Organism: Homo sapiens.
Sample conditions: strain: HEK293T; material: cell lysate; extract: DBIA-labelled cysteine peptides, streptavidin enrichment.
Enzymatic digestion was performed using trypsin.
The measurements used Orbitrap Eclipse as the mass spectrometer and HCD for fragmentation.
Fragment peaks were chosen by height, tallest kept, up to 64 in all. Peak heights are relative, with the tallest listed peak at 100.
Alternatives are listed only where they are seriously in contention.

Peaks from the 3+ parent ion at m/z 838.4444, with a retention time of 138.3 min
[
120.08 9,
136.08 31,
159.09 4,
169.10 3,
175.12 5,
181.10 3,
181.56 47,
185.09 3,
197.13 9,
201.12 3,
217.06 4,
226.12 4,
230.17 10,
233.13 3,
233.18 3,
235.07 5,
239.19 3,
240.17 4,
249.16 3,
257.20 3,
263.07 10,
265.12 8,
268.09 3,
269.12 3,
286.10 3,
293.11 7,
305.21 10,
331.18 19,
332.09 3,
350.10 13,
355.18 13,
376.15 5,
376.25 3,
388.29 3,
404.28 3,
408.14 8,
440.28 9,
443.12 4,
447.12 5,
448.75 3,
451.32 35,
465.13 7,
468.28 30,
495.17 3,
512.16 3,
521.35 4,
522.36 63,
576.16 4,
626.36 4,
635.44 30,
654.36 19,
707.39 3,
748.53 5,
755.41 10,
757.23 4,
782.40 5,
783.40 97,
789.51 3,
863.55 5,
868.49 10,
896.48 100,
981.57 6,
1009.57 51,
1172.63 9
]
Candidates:
1. [+304.2071]-YWELIYEDSM[+15.9949]DLIAK[+304.2071], 99%
Modified residues: a TMTpro tag on the N-terminus, oxidation on M10 and a TMTpro tag on K15
Elemental formula: C104[13C]14H179N19[15N]4O34S
Share of listed intensity explained: 75%
Species: Homo sapiens
Observed mass: 2512.311 Da
Residues whose order the peaks leave open: E7-M10
Fragment ions: 451.32 = y1; 522.36 = y2; 635.44 = y3; 748.53 = y4; 863.55 = y5; 468.28 = b1; 654.36 = b2; 783.40 = b3; 896.48 = b4; 1009.57 = b5; 1172.63 = b6; 440.28 = a1; 626.36 = a2; 755.41 = a3; 868.49 = a4; 981.57 = a5; 217.06 = internal SM[+15.9949]-H2O; 235.07 = internal SM[+15.9949]; 263.07 = internal M[+15.9949]D; 265.12 = internal YE-CO; 293.11 = internal YE; 332.09 = internal DSM[+15.9949]-H2O; 350.10 = internal DSM[+15.9949]; 376.15 = internal M[+15.9949]DL; 408.14 = internal YED; 465.13 = internal DSM[+15.9949]D; 495.17 = internal YEDS; 136.08 = immonium Y; 159.09 = immonium W; 305.21 = cleaved tag